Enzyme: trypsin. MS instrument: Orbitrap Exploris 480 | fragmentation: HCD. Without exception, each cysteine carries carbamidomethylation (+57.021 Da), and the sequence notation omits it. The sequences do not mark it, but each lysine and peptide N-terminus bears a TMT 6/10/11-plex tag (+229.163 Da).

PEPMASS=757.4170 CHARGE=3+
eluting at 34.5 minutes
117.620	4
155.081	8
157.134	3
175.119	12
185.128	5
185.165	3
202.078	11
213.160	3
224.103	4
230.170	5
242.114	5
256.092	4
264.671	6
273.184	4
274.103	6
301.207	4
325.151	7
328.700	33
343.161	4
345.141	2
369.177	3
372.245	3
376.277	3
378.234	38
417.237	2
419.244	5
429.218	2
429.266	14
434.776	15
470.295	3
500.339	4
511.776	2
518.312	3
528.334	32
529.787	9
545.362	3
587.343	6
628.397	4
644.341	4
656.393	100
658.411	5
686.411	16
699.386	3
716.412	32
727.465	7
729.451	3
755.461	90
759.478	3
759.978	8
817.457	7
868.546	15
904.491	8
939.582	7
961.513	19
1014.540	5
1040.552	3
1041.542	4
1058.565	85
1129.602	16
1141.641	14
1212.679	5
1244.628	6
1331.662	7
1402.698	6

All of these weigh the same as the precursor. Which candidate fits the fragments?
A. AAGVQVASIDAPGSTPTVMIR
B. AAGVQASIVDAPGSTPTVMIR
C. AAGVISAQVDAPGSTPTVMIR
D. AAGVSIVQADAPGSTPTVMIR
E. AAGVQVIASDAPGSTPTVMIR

E. Counting the matched b and y ions gives 19 for A, 18 for B, 17 for C, 17 for D and 23 for E.

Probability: 99%
Peaks accounted for:
y1 175.119
y3 419.244
y4 518.312
y6 716.412
y7 817.457
y8 904.491
y9 961.513
y10 1058.565
y10^2 529.787
y11 1129.602
y12 1244.628
y13 1331.662
y14 1402.698
b1 301.207
b2 372.245
b3 429.266
b4 528.334
b5 656.393
b6 755.461
b7 868.546
b8 939.582
b10 1141.641
b11 1212.679
y6-NH3 699.386
y10-H2O 1040.552
y10-NH3 1041.542
a4 500.339
a5 628.397
a6 727.465
PG internal 155.081
IA-CO internal 157.134
IA internal 185.128
VI-CO internal 185.165
VI internal 213.160
PGS-H2O internal 224.103
PGS internal 242.114
ASD-H2O internal 256.092
ASD internal 274.103
PGST internal 343.161
ASDA internal 345.141
PTVM internal 429.218
intact tag 230.170